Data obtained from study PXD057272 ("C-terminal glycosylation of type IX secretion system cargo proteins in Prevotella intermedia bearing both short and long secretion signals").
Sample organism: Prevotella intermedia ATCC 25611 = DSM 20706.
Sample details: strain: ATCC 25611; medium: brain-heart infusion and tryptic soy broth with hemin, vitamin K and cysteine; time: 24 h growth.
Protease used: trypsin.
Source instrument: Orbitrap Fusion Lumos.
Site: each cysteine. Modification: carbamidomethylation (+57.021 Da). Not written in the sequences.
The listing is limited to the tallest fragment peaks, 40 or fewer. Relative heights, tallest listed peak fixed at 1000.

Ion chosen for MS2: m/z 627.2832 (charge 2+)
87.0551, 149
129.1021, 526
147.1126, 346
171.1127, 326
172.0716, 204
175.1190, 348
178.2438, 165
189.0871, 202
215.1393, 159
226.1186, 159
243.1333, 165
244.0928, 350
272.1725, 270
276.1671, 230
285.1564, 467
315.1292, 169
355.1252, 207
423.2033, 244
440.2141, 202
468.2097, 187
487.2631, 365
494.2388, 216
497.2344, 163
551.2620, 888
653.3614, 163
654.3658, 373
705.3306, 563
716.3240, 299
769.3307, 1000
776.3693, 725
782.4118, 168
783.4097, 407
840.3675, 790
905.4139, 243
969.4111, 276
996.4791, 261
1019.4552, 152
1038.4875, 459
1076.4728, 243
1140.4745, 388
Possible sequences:
* LGNEAW[+31.9898]GAM[+15.9949]TR, probability 90%
PTMs: dioxidation on W6 and oxidation on M9
Formula: C51H80N16O19S
Calculated mass: 1252.5506 Da
Observed mass: 1252.552 Da
What each peak is: imm(N) = 87.06 | b2+ = 171.11 | internal GN = 172.07 | y1+ = 175.12 | internal NE = 244.09 | y2+ = 276.17 | b3+ = 285.16 | internal NEA = 315.13 | y3+ = 423.20 | b5-NH3+ = 468.21 | y5-CH4SO+ = 487.26 | y4+ = 494.24 | y5+ = 551.26 | y6-CH4SO+ = 705.33 | y6+ = 769.33 | y7-CH4SO+ = 776.37 | y7+ = 840.37 | y8-CH4SO+ = 905.41 | y8+ = 969.41 | y9-CH4SO+ = 1019.46 | y10-CH4SO+ = 1076.47 | y10+ = 1140.47